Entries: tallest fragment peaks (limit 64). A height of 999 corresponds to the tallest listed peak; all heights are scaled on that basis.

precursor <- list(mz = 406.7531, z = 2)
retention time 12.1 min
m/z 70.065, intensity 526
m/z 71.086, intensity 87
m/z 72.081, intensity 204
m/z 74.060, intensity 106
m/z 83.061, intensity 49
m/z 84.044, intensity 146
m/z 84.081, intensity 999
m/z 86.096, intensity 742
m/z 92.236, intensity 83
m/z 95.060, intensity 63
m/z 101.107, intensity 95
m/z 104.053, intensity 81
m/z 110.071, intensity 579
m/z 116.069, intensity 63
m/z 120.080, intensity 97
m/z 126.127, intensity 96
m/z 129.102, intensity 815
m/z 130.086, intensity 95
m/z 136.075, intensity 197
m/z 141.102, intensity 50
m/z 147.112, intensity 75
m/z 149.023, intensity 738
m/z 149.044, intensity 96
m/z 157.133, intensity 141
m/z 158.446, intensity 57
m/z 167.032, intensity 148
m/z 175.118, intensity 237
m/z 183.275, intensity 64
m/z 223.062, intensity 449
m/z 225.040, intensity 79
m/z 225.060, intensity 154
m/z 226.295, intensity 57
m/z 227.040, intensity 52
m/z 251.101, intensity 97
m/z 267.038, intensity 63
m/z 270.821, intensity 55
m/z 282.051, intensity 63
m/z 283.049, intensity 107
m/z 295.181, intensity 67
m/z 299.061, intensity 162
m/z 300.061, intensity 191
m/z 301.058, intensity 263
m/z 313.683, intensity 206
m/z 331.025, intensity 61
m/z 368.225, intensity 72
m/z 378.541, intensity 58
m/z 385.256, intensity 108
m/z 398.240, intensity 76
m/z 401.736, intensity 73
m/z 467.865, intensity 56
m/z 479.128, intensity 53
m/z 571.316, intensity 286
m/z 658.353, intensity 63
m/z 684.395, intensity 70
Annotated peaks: y1 +R 175.12, y3 +PI 385.26, y5 +GE 571.32, y6 +L 684.40, y3-NH3 368.23, a1 101.11, precursor-NH3 2+ 398.24, immonium P 70.07, immonium E-H2O 84.04, immonium K-NH3 84.08, immonium L/I 86.10
Putative peptide: KLGEPIR
Confidence: 95%
Could also be: none found
Molecular formula: C36H65N11O10
Monoisotopic mass: 811.4916 Da
Error: +0.1 ppm
Explained intensity: 34%
Bond coverage: 4 of 6
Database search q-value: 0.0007
Residues the ladder does not order: G3-E4, P5-I6

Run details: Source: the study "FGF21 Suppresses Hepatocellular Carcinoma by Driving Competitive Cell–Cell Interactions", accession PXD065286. Species of origin: Canis lupus familiaris. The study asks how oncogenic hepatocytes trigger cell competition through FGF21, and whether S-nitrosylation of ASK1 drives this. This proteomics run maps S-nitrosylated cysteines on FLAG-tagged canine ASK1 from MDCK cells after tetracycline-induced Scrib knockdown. Recorded for this sample: strain: MDCK; material: cells; genotype: FLAG-tagged ASK1 stable expression with tetracycline-inducible Scrib shRNA; extract: biotin switch, anti-FLAG immunoprecipitation of ASK1, trypsin digest. Protease: trypsin. Data acquired on Q Exactive.